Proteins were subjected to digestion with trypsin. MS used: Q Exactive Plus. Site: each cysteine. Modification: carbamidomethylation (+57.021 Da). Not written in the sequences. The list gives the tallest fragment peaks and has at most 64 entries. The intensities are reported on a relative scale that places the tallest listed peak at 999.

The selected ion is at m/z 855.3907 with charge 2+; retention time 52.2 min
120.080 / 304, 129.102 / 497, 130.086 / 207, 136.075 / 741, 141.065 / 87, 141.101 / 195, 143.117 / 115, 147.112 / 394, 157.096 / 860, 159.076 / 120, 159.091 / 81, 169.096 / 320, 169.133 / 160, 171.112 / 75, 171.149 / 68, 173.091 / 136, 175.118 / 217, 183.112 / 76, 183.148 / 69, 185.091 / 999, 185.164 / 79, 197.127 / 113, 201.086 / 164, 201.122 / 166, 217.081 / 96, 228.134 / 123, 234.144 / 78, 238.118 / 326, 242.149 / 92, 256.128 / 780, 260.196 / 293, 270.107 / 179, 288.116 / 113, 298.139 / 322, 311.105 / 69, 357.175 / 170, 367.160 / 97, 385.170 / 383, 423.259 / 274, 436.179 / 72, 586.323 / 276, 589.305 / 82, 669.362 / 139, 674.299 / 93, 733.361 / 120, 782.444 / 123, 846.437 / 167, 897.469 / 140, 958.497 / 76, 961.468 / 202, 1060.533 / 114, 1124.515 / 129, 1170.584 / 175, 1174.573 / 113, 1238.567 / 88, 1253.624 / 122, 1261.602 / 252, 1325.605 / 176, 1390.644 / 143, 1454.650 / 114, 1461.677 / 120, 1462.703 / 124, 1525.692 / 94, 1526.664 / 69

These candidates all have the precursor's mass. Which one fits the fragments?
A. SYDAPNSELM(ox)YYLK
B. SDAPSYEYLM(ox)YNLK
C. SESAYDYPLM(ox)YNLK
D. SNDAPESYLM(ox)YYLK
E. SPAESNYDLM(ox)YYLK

(E)
Matches among the b and y ions: 6 for A, 2 for B, 3 for C, 6 for D and 14 for E.

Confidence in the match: firm
Assignments: y1-H2O at 129.102, y1-NH3 at 130.086, imm. Y at 136.075, int(PA-CO) at 141.101, y1 at 147.112, a2 at 157.096, int(PA) at 169.096, int(AE-CO) at 173.091, b2 at 185.091, int(AE) at 201.086, int(ES) at 217.081, a3 at 228.134, b3-H2O at 238.118, b3 at 256.128, y2 at 260.196, int(AES-H2O) at 270.107, int(AES) at 288.116, int(PAE) at 298.139, int(M(ox)Y) at 311.105, a4 at 357.175, b4-H2O at 367.160, b4 at 385.170, y3 at 423.259, y4 at 586.323, y5-CH4SO at 669.362, y5 at 733.361, y6-CH4SO at 782.444, y6 at 846.437, y7-CH4SO at 897.469, y7 at 961.468, y8-CH4SO at 1060.533, y9-CH4SO at 1174.573, y9 at 1238.567, y10-CH4SO at 1261.602, y10 at 1325.605, y11-CH4SO at 1390.644, y11 at 1454.650, y12-CH4SO at 1461.677, y12 at 1525.692